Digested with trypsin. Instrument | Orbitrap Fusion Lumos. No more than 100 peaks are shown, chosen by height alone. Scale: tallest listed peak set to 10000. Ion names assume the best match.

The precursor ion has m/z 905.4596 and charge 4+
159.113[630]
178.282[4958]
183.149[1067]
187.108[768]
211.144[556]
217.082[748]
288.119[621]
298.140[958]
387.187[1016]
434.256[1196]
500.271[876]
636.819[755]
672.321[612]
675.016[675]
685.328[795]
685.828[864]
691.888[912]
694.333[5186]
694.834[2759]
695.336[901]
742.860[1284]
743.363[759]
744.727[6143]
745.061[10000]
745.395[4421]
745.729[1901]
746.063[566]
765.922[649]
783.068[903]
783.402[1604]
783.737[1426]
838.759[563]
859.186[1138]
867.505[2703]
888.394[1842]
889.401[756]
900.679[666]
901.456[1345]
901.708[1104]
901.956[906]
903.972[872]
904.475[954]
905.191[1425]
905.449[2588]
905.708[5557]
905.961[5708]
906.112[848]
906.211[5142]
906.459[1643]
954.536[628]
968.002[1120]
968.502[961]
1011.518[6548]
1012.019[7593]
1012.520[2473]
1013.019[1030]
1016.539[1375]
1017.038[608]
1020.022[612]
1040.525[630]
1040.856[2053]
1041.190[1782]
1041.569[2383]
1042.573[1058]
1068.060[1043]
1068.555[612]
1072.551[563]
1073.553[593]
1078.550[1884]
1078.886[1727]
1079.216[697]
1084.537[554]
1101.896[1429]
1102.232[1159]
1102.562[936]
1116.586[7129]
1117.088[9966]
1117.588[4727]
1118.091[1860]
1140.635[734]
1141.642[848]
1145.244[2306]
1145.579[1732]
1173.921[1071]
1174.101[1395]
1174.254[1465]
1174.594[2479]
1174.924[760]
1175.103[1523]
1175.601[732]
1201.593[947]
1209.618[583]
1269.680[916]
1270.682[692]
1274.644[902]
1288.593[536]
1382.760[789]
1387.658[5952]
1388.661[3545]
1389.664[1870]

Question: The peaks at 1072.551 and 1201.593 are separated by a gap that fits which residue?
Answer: Delta = 129.042; match: glutamate (E) (residue mass 129.043).

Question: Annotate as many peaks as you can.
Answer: 159.113 is a2, 183.149 is internal PI-CO, 187.108 is b2, 211.144 is internal PI, 217.082 is internal SE, 288.119 is internal SEA, 298.140 is b3-H2O, 387.187 is b4, 434.256 is y8^2+, 500.271 is b5, 636.819 is b12^2+, 685.328 is b13-H2O^2+, 685.828 is b13-H2O^2+ isotope, 691.888 is y13^2+, 694.333 is b13^2+, 694.834 is b13^2+ isotope, 695.336 is b13^2+ 2nd isotope, 742.860 is b14^2+, 743.363 is b14^2+ isotope, 744.727 is y20^3+, 745.061 is y20^3+ isotope, 745.395 is y20^3+ 2nd isotope, 745.729 is y20^3+ 3rd isotope, 783.068 is y21^3+, 783.402 is y21^3+ isotope, 783.737 is y21^3+ 2nd isotope, 867.505 is y8, 954.536 is y9, 968.002 is y17^2+, 968.502 is y17^2+ isotope, 1011.518 is y18^2+, 1012.019 is y18^2+ isotope, 1012.520 is y18^2+ 2nd isotope, 1013.019 is y18^2+ 3rd isotope, 1040.525 is y28^3+, 1040.856 is y28^3+ isotope, 1041.190 is y28^3+ 2nd isotope, 1041.569 is y10, 1042.573 is y10 isotope, 1068.060 is y19^2+, 1068.555 is y19^2+ isotope, 1072.551 is b10, 1073.553 is b10 isotope, 1101.896 is y30^3+, 1102.232 is y30^3+ isotope, 1102.562 is y30^3+ 2nd isotope, 1116.586 is y20^2+, 1117.088 is y20^2+ isotope, 1117.588 is y20^2+ 2nd isotope, 1118.091 is y20^2+ 3rd isotope, 1140.635 is y11, 1141.642 is y11 isotope, 1173.921 is y32^3+, 1174.101 is y21^2+, 1174.254 is y32^3+ isotope, 1174.594 is y32^3+ 2nd isotope, 1174.924 is y32^3+ 3rd isotope, 1201.593 is b11, 1209.618 is y22^2+, 1269.680 is y12, 1270.682 is y12 isotope, 1382.760 is y13, 1387.658 is b13, 1388.661 is b13 isotope, 1389.664 is b13 2nd isotope

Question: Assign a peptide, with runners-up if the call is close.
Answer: VSEALSEKLDEADPISQNYFLEVSSPGAERPLK, 99%

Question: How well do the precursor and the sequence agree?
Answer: Calculated m/z 905.4598 implies an error of -0.2 ppm.

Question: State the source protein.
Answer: Ribosome maturation factor RimP (rimP, P32726), residues 56 to 88.

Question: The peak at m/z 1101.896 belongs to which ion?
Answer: It is y30^3+ at m/z 1101.896: the last 30 residues (ALSEKLDEADPISQNYFLEVSSPGAERPLK), charge 3+.